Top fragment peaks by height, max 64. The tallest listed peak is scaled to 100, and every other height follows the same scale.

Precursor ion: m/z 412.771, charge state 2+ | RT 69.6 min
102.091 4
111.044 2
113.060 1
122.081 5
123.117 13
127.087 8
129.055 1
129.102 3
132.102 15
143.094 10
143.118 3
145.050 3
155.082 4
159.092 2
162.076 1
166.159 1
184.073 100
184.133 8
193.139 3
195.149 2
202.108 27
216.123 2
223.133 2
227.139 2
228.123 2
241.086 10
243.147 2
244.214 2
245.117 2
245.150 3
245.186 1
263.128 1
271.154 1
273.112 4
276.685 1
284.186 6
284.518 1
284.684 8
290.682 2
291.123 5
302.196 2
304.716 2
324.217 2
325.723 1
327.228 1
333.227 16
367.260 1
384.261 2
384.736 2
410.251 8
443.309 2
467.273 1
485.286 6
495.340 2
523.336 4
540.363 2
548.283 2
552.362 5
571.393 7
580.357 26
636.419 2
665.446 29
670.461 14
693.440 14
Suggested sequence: GPVRLGIL
Est. probability: 0.99
Theoretical neutral mass: 823.5280 Da
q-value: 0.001
From protein: Protein canopy homolog 4 (CNPY4, Q8N129)
Location: 2-9
What each peak is:
- 132.10: y1
- 245.19: y2
- 571.39: y5
- 670.46: y6
- 384.26: y7^2+
- 155.08: b2
- 410.25: b4
- 523.34: b5
- 580.36: b6
- 290.68: b6^2+
- 693.44: b7
- 127.09: a2
- 495.34: a5
- 552.36: a6
- 665.45: a7
- 636.42: internal PVRLGI

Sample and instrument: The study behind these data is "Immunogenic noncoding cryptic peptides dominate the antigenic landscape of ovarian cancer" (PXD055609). Sampled organism(s): Homo sapiens. The sample: clinical group: metastatic ovarian cancer; extract: HLA class I immunopeptidome. Protease digestion: not performed. MS2 spectra: HCD, acquired on Orbitrap Eclipse.